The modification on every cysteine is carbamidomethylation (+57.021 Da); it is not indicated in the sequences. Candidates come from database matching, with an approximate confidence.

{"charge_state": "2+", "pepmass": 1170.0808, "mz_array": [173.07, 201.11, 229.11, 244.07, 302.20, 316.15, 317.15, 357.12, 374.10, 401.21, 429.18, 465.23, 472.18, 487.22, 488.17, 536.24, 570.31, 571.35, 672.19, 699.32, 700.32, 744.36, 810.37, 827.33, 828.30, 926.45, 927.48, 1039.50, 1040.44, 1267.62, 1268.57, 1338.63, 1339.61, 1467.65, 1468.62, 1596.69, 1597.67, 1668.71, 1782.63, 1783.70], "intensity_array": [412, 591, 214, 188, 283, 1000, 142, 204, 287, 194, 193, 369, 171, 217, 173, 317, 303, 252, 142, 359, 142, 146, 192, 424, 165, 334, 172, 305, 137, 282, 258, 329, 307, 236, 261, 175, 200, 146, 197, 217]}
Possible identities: {"TVDLQDAEEAVELVQYAYFK[Label:13C(6)15N(2)]": "very high, 99%"}
Mods: a heavy SILAC label on K20
Formula: C100[13C]6H159N21[15N]2O36
Precursor mass error: +0.4 ppm
Intensity explained: 77%
Backbone bonds with an ion: 16 of 19
Taxon: Homo sapiens
Fragment annotation: y2 +FK[Label:13C(6)15N(2)] = 302.20; y3 +Y = 465.23; y4 +A = 536.24; y5 +Y = 699.32; y6 +Q = 827.33; y7 +V = 926.45; y8 +L = 1039.50; y10 +VE = 1267.62; y11 +A = 1338.63; y12 +E = 1467.65; y13 +E = 1596.69; y15 +DA = 1782.63; b2 +TV = 201.11; b3 +D = 316.15; b4 +L = 429.18; b6 +QD = 672.19; y6-NH3 = 810.37; a2 = 173.07; a4 = 401.21; y5 iso1 = 700.32; y6 iso1 = 828.30; y7 iso1 = 927.48; y8 iso1 = 1040.44; y10 iso1 = 1268.57; y11 iso1 = 1339.61; y12 iso1 = 1468.62; y13 iso1 = 1597.67; y15 iso1 = 1783.70

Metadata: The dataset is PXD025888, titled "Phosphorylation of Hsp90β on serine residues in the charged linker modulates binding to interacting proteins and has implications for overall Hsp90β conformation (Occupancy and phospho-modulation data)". organism=Homo sapiens. Instrument = Orbitrap Fusion. MS2 resolution: low (0.5 m/z tolerance).